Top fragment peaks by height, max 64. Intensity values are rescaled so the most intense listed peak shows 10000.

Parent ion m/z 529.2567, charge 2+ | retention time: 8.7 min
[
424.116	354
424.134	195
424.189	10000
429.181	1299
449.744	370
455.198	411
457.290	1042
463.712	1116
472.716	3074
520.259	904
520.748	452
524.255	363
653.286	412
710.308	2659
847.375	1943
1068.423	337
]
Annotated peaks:
mz,ion
424.189,y7++
463.712,y8-H2O++
472.716,y8++
520.259,precursor-H2O++
520.748,precursor-NH3++
524.255,y4
653.286,y5
710.308,y6
847.375,y7
Call: LPHGEGYER
Match probability: 99%
PTMs: none | Intensity explained: 84% | Backbone bonds with an ion: 5 of 8 | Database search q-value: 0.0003 | Source protein: Lipoyl synthase (lipA, Q1D4N0) | Residues: 15-23 | Precursor neutral mass: 1056.499 Da

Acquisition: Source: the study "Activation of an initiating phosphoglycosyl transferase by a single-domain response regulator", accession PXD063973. The sample under study is from Myxococcus xanthus DK 1622. The sample: strain: DK1622 background; material: cells. Peptides were generated by digestion with trypsin. Measured on Orbitrap Exploris 480 (HCD).